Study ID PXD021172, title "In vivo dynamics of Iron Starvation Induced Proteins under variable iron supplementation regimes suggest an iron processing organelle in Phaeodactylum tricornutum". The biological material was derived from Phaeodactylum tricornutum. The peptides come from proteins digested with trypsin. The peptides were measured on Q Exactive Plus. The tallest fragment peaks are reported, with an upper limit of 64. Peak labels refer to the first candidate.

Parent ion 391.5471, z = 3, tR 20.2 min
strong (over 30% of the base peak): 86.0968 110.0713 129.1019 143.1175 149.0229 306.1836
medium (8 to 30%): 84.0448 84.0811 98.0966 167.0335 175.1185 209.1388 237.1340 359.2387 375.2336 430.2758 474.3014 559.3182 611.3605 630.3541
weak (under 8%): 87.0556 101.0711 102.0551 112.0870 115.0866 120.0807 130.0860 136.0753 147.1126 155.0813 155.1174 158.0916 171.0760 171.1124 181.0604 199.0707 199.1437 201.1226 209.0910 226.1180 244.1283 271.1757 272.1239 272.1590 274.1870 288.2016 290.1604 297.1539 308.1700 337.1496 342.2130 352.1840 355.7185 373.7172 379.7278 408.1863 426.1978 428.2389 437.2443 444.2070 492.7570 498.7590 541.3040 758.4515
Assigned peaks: {"175.12": "y_1 +R", "288.20": "y_2 +L", "359.24": "y_3 +A", "430.28": "y_4 +A", "559.32": "y_5 +E", "630.35": "y_6 +A", "758.45": "y_7 +K", "379.73": "y_7^2", "437.24": "y_8^2 +D", "171.11": "b_1 +[+57.0215]-L", "158.09": "y_1-NH3", "271.18": "y_2-NH3", "342.21": "y_3-NH3", "541.30": "y_5-H2O", "428.24": "y_8-H2O^2", "492.76": "y_9-H2O^2", "143.12": "a_1", "272.16": "a_2", "244.13": "int. DK", "272.12": "int. AEA", "444.21": "int. EDKA", "84.04": "imm(E-H2O)", "84.08": "imm(K-NH3)", "86.10": "imm(L/I)", "102.06": "imm(E)", "112.09": "imm(R-NH3)"}
Assignment: [+57.0215]-LEDKAEAALR
Estimated confidence: 80%
Close rivals: LE[+57.0215]DKAEAALR 5%
The site of the modification is ambiguous.
Protein's organism: Phaeodactylum tricornutum